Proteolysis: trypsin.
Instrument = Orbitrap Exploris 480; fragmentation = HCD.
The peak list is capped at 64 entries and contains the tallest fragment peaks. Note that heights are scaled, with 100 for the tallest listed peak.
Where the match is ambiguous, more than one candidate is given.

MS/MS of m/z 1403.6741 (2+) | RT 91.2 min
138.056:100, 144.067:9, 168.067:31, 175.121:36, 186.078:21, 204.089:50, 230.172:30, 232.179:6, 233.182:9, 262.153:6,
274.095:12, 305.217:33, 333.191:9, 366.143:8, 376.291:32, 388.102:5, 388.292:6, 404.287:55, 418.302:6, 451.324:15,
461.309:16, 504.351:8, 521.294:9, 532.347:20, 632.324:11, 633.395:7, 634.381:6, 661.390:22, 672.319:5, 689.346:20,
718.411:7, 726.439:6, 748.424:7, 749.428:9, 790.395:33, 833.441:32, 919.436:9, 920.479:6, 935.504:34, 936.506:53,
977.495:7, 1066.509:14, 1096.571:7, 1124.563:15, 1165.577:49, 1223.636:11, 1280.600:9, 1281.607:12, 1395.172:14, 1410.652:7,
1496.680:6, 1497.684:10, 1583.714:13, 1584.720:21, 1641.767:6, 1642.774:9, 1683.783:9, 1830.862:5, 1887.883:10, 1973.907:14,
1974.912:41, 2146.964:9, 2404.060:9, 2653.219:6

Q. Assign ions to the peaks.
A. y1 +R = 175.12; y2 +S = 262.15; y3 +A = 333.19; y6 +PAM = 632.32; y7 +G = 689.35; y8 +T = 790.40; y9 +E = 919.44; y10 +F = 1066.51; y11 +V = 1165.58; y12 +D = 1280.60; y14 +SE = 1496.68; y15 +S = 1583.71; y19 = 1973.91; b1 +(+304.21)-V = 404.29; b2 +G = 461.31; b3 +A = 532.35; b4 +E = 661.39; b5 +G = 718.41; b6 +D = 833.44; b7 +S = 920.48; b8 +G = 977.50; b9 +F = 1124.56; b10 +V = 1223.64; b14 = 1641.77; y7-NH3 = 672.32; a1 = 376.29; a3 = 504.35; a4 = 633.40; a9 = 1096.57; precursor-NH3++ = 1395.17; tag ion = 305.22; y12 isotope = 1281.61; y14 isotope = 1497.68; y15 isotope = 1584.72; b14 isotope = 1642.77

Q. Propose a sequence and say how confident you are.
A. (+304.21)-VGAEGDSGFVSSEDVFETGPAMASR 99%

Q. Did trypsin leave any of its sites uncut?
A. None present.

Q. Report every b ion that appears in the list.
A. b1, b2, b3, b4, b5, b6, b7, b8, b9, b10 and b14.